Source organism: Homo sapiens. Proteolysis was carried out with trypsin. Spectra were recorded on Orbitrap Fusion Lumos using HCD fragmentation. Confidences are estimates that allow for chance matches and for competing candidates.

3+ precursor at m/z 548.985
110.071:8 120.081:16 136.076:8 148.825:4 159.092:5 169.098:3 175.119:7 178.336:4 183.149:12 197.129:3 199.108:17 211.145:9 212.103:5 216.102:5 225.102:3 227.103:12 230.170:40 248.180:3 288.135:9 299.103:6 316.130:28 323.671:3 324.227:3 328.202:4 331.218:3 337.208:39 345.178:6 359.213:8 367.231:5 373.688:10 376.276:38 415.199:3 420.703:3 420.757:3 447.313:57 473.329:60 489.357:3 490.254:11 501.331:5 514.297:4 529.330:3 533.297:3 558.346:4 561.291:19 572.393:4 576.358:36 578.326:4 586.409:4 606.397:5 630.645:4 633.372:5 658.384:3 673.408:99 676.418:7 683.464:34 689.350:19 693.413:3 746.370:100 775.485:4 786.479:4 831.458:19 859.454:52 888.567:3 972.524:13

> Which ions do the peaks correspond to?
376.276 -> y(1); 447.313 -> y(2); 576.358 -> y(3); 673.408 -> y(4); 337.208 -> y(4)^2; 359.213 -> b(1); 490.254 -> b(2); 561.291 -> b(3); 689.350 -> b(4); 746.370 -> b(5); 859.454 -> b(6); 558.346 -> y(3)-H2O; 328.202 -> y(4)-H2O^2; 331.218 -> a(1); 533.297 -> a(3); 831.458 -> a(6); 183.149 -> int(LP-CO); 199.108 -> int(PE-CO); 211.145 -> int(LP); 227.103 -> int(PE); 324.227 -> int(LLP); 230.170 -> tag ion

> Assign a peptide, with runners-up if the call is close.
(tmt)-EMAQGLLPEAK(tmt) (almost certain)

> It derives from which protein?
Integrator complex subunit 11 (INTS11, Q5TA45), residues 464 to 474.

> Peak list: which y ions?
y1, y2, y3 and y4.

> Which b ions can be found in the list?
b1, b2, b3, b4, b5 and b6.

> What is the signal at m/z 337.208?
The peak at m/z 337.208 is assigned to y(4)^2, which represents the last 4 residues (PEAK), charge 2+.